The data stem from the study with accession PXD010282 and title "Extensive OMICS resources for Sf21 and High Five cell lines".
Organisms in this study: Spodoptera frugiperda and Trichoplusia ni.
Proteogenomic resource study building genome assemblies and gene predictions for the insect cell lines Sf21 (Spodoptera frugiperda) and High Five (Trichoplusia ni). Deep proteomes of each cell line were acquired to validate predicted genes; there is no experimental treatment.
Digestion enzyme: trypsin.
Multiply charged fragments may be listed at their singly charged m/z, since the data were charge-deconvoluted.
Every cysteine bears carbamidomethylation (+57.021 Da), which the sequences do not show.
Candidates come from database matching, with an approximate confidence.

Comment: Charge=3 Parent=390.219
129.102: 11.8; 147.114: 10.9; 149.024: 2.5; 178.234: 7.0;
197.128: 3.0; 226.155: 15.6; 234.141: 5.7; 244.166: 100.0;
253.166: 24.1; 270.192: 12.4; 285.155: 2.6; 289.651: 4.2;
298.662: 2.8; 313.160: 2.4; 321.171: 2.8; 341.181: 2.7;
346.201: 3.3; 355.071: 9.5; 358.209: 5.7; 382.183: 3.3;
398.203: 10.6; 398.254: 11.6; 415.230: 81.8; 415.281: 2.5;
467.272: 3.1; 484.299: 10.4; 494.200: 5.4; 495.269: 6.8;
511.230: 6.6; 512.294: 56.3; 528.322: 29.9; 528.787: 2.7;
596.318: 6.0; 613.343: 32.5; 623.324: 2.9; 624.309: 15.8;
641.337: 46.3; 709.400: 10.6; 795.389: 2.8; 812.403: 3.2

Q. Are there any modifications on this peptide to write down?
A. No reportable modification.

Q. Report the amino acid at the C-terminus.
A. Lysine, symbol K.

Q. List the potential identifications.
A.
1. IRQNELGNPK 99%

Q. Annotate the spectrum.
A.
147.114	y1
244.166	y2
358.209	y3
415.230	y4
528.322	y5
270.192	b2
398.254	b3
512.294	b4
641.337	b5
321.171	b5(2+)
129.102	y1-18
226.155	y2-18
341.181	y3-17
398.203	y4-17
253.166	b2-17
495.269	b4-17
623.324	b5-18
624.309	b5-17
484.299	a4
613.343	a5
285.155	internal-LGN

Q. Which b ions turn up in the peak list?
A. b2, b3, b4 and b5.

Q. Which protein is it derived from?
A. SFRICE_002514 (SFRICE_002514, A0A2H1VZX9, Spodoptera frugiperda), residues 166 to 175 (shared; other genes: 2).

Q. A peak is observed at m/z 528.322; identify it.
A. The signal at m/z 528.322 corresponds to y5, namely the last 5 residues (LGNPK), charge 1+.